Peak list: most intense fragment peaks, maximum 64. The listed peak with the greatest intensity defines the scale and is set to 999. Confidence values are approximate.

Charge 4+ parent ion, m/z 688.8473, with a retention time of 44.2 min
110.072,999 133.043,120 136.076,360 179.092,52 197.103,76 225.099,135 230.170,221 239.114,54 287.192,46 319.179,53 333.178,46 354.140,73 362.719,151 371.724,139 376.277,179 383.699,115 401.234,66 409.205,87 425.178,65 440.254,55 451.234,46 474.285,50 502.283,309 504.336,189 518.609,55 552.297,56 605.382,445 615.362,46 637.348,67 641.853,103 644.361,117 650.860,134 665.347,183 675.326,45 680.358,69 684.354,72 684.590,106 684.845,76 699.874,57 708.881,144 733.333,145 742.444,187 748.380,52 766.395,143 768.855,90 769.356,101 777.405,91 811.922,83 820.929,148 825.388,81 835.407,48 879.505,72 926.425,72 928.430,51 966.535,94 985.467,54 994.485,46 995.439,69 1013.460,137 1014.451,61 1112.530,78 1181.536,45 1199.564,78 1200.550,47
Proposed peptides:
#1 (tmt)-GNTYTC(cam)SVSHEALHSHHTQK(tmt) (secure, 99%)
Share of listed intensity explained: 87%; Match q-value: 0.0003; Neutral mass: 2751.360 Da; Residues whose order the peaks leave open: none
Interpreted peaks:
110.072,999 [immonium H] 133.043,120 [immonium C(cam)] 136.076,360 [immonium Y] 179.092,52 [none] 197.103,76 [int(SH-CO)] 225.099,135 [int(SH)] 230.170,221 [whole tag] 239.114,54 [int(HT)] 287.192,46 [b1] 319.179,53 [none] 333.178,46 [none] 354.140,73 [int(SHE)] 362.719,151 [y4-H2O(2+)] 371.724,139 [y4(2+)] 376.277,179 [y1] 383.699,115 [none] 401.234,66 [b2] 409.205,87 [none] 425.178,65 [int(SHEA)] 440.254,55 [y5(2+)] 451.234,46 [int(HEAL)] 474.285,50 [a3] 502.283,309 [b3] 504.336,189 [y2] 518.609,55 [y11(3+)] 552.297,56 [y7(2+)] 605.382,445 [y3] 615.362,46 [none] 637.348,67 [a4] 641.853,103 [none] 644.361,117 [y9(2+)] 650.860,134 [none] 665.347,183 [b4] 675.326,45 [none] 680.358,69 [none] 684.354,72 [precursor-H2O(4+)] 684.590,106 [precursor-NH3(4+)] 684.845,76 [precursor-NH3(4+) M+1] 699.874,57 [y10-H2O(2+)] 708.881,144 [y10(2+)] 733.333,145 [b11(2+)] 742.444,187 [y4] 748.380,52 [b5-H2O] 766.395,143 [b5] 768.855,90 [b12(2+)] 769.356,101 [b12(2+) M+1] 777.405,91 [y11(2+)] 811.922,83 [y12-H2O(2+)] 820.929,148 [y12(2+)] 825.388,81 [b13(2+)] 835.407,48 [none] 879.505,72 [y5] 926.425,72 [b6] 928.430,51 [b15-H2O(2+)] 966.535,94 [y6] 985.467,54 [a7] 994.485,46 [none] 995.439,69 [b7-H2O] 1013.460,137 [b7] 1014.451,61 [none] 1112.530,78 [b8] 1181.536,45 [b9-H2O] 1199.564,78 [b9] 1200.550,47 [none]

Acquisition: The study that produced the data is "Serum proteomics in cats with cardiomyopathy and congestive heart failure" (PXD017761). Sample organism: Felis catus. Sample details: material: serum. Digestion enzyme: trypsin. Measurements were performed with Q Exactive as the instrument.